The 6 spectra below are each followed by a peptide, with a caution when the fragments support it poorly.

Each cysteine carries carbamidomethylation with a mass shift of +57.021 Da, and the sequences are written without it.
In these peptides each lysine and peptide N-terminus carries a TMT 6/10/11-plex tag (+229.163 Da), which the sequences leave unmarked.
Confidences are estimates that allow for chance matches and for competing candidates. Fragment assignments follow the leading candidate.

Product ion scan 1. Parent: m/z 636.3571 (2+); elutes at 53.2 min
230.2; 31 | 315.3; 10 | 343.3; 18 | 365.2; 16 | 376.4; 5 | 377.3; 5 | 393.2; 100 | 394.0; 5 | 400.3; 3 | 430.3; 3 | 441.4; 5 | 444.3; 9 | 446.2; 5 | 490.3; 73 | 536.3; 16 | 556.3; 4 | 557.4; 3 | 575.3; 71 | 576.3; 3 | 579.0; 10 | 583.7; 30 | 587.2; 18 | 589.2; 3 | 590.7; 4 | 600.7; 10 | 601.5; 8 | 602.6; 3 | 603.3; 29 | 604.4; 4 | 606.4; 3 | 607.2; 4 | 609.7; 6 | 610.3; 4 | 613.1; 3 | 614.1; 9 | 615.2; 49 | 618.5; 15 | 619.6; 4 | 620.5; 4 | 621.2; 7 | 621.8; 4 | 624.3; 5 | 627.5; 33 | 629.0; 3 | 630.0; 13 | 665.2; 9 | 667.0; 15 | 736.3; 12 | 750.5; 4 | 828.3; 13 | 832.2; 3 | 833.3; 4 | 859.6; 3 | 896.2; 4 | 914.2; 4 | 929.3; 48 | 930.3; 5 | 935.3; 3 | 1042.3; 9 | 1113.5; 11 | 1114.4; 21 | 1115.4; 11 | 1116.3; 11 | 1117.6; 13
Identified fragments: nothing assigned
Suggested sequence: no peptide assigned

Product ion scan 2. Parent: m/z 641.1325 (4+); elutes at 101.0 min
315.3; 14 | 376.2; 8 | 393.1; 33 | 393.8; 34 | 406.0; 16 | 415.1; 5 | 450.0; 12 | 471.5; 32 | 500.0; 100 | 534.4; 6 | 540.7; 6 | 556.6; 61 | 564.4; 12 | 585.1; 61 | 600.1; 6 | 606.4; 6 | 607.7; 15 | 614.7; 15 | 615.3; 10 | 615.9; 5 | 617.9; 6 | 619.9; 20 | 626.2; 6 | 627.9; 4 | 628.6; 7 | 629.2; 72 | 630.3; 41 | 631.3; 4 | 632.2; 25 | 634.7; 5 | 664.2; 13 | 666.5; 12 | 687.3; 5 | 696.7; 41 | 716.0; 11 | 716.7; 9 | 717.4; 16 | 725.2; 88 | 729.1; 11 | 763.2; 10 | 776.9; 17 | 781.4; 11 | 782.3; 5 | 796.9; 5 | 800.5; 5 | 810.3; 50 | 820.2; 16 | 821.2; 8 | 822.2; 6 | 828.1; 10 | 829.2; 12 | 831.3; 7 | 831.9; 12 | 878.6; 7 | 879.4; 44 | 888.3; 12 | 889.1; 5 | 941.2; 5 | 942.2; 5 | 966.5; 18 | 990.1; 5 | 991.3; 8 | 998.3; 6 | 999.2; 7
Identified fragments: nothing assigned
Suggested sequence: unidentified

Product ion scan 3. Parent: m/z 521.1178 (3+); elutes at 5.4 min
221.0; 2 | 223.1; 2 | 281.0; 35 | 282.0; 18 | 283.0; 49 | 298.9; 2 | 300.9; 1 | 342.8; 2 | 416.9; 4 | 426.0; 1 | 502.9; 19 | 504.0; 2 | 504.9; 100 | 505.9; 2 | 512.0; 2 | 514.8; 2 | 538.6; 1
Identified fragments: nothing assigned
Suggested sequence: unidentified

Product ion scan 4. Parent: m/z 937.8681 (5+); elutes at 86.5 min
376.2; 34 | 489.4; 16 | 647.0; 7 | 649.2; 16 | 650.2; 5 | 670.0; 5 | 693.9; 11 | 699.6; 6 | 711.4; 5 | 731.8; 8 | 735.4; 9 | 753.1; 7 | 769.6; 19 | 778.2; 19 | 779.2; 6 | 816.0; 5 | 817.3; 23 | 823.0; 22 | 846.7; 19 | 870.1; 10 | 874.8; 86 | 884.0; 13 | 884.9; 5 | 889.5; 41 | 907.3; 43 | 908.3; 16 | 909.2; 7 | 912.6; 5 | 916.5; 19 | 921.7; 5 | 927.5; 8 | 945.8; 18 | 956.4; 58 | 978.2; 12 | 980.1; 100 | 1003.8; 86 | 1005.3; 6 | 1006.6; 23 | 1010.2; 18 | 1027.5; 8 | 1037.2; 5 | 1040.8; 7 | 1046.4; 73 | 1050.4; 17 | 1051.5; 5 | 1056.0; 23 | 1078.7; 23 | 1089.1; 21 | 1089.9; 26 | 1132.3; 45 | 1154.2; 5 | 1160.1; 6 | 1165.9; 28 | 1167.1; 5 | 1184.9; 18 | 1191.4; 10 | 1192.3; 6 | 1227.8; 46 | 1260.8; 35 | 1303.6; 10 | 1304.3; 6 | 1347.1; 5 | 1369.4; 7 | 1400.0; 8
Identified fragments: nothing assigned
Suggested sequence: no peptide assigned

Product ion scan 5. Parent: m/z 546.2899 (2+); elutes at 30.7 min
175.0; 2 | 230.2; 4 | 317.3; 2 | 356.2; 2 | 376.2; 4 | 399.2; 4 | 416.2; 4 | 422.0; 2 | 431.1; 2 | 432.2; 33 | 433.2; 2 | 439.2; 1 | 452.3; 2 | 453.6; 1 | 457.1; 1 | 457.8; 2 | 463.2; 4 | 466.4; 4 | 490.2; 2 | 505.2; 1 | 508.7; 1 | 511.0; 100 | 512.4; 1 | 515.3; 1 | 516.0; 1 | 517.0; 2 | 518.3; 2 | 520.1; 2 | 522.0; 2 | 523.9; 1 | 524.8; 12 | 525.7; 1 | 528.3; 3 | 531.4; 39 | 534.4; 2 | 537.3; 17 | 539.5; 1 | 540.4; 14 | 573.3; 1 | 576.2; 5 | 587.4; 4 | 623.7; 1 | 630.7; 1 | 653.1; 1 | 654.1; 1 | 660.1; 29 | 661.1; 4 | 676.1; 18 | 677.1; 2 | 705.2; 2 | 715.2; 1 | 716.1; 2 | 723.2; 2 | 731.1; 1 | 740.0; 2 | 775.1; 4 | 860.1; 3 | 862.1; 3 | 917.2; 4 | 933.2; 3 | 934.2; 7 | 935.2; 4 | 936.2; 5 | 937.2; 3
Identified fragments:
416.2,y4
660.1,y6
775.1,y7
432.2,b2
676.1,b4
860.1,b6
917.2,b7
517.0,a3
537.3,precursor-H2O^2+
433.2,b2 isotope
661.1,y6 isotope
677.1,b4 isotope
Suggested sequence: SDIMPSGR
Match confidence: low, 45%
Also possible: anything else - low, 55%

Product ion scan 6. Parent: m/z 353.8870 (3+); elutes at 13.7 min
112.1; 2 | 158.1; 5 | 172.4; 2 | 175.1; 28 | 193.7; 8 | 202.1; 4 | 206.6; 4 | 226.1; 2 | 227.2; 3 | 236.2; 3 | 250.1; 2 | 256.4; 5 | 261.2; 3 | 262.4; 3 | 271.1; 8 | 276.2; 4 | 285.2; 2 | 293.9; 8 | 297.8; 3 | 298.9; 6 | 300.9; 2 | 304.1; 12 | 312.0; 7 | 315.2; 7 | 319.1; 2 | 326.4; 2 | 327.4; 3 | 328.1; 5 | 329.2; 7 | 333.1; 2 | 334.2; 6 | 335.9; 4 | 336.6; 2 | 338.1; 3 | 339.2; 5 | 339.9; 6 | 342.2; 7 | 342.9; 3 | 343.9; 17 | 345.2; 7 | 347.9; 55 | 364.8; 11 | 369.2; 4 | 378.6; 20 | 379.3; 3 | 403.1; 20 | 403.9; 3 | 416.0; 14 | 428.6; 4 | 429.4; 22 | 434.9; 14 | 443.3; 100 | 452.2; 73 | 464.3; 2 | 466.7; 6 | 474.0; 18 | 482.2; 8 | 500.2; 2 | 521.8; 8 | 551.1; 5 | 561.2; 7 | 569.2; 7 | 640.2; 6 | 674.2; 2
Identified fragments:
175.1,y1
304.1,y2
403.1,y3
474.0,y4
561.2,y5
293.9,b3^2+
378.6,b5^2+
443.3,b6^2+
347.9,precursor-H2O^3+
403.9,y3 isotope
Suggested sequence: RLSAVER
Match confidence: fairly high, 90%
Also possible: n/a
Elemental formula: C42[13C]4H83N14[15N]O13
Bond coverage: 5 of 6

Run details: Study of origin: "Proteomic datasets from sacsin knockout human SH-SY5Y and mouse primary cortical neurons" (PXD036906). The sample was taken from Mus musculus. The peptides come from proteins digested with trypsin. These are CID spectra. Fragment tolerance: 0.5 m/z.